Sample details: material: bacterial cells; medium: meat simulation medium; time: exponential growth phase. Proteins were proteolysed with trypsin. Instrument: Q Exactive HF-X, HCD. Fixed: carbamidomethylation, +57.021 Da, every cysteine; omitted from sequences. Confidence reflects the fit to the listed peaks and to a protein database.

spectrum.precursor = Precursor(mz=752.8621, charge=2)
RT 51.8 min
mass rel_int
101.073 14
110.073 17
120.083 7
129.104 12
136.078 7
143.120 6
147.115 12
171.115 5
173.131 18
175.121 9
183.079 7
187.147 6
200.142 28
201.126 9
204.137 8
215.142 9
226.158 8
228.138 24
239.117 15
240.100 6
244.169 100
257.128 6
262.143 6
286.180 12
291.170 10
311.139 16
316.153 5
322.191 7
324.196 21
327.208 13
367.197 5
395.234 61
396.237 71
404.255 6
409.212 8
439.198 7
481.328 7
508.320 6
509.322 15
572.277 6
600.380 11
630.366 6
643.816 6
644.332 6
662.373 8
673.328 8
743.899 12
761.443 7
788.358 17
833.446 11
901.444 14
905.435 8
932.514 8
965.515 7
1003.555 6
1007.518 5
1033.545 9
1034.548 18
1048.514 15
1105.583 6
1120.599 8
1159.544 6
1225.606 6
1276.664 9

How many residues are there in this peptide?
Its length is 12 residues.

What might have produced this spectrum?
EAQQFIDTYFDK [almost certain, 99%]

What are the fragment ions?
y6+ = 788.358 | b3-H2O+ = 311.139 | y8+ = 1048.514 | imm Q = 101.073 | y7+ = 901.444 | y1+ = 147.115 | y1-H2O+ = 129.104 | y5+ = 673.328 | y3+ = 409.212 | b4-H2O+ = 439.198 | imm F = 120.083 | imm Y = 136.078 | b2-H2O+ = 183.079 | y4+ = 572.277 | y10-H2O++ = 643.816 | y2+ = 262.143 | y9-NH3+ = 1159.544